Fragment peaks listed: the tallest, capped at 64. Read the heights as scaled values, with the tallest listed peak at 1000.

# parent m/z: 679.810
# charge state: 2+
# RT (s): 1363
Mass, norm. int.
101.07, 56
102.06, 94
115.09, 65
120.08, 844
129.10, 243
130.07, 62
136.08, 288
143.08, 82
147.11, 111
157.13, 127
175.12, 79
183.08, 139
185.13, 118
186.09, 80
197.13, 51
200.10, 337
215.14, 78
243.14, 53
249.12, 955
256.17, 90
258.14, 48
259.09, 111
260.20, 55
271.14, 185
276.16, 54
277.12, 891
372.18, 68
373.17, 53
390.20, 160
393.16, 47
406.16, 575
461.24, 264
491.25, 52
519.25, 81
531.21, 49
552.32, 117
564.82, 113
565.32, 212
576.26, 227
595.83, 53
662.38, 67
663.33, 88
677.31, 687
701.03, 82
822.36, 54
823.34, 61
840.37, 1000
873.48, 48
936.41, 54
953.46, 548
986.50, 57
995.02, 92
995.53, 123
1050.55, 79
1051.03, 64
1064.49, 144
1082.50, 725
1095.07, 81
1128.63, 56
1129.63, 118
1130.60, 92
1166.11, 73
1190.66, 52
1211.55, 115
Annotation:
y1+ +K 147.11
y2+ +E 276.16
y3+ +N 390.20
y4+ +A 461.24
y5+ +D 576.26
y6+ +T 677.31
y7+ +Y 840.37
y8+ +L 953.46
y9+ +E 1082.50
y10+ +E 1211.55
b2+ +FE 277.12
b3+ +E 406.16
b4+ +L 519.25
y1-H2O+ 129.10
y2-H2O+ 258.14
y3-NH3+ 373.17
y7-H2O+ 822.36
y7-NH3+ 823.34
y9-H2O+ 1064.49
a2+ 249.12
a4+ 491.25
internal EL-CO 215.14
internal EL 243.14
internal EE 259.09
internal EEL 372.18
immonium E 102.06
immonium F 120.08
immonium Y 136.08
Proposed peptides:
1. FEELYTDANEK (secure)
Mods: none
Bonds covered: 10 of 10
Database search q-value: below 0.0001
From protein: Ferritin Dps family protein (Celly_2509, F0RI45)
Protein positions: 53-63
Organism: Cellulophaga lytica
Precursor neutral mass: 1357.605 Da
Order taken from the database: none

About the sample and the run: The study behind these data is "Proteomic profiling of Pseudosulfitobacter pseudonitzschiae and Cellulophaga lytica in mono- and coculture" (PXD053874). Species in the dataset: Cellulophaga lytica and Pseudosulfitobacter pseudonitzschiae. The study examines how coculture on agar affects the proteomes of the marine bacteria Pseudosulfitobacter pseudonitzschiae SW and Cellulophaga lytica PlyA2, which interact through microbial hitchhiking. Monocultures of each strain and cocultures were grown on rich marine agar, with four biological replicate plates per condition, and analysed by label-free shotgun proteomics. Sample conditions: material: cells from agar colonies; medium: RMAR agar (1.2% agar). The digesting enzyme was trypsin. Instrument = Orbitrap Exploris 480; fragmentation = HCD.